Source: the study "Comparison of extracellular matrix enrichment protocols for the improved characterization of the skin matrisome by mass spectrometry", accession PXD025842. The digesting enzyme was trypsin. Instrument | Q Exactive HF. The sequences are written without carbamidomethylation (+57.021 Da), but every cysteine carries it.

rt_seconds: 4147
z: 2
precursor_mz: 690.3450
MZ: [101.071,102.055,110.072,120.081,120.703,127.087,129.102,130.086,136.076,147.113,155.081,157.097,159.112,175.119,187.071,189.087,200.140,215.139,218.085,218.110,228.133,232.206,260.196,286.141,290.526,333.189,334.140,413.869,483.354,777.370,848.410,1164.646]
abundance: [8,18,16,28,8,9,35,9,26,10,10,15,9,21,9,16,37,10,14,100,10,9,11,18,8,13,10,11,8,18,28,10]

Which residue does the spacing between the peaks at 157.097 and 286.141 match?
Spacing 129.044 -> glutamate (E), residue mass 129.043.

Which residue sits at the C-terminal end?
Arginine (R)

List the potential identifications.
VGEFVATDLDTGR, almost certain, 99%

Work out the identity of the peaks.
175.119 (y1 +R); 333.189 (y3 +TG); 777.370 (y7); 848.410 (y8 +A); 157.097 (b2 +VG); 286.141 (b3 +E); 129.102 (a2); 334.140 (int(GEF)); 102.055 (immonium E); 120.081 (immonium F)

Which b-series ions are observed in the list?
b2 and b3.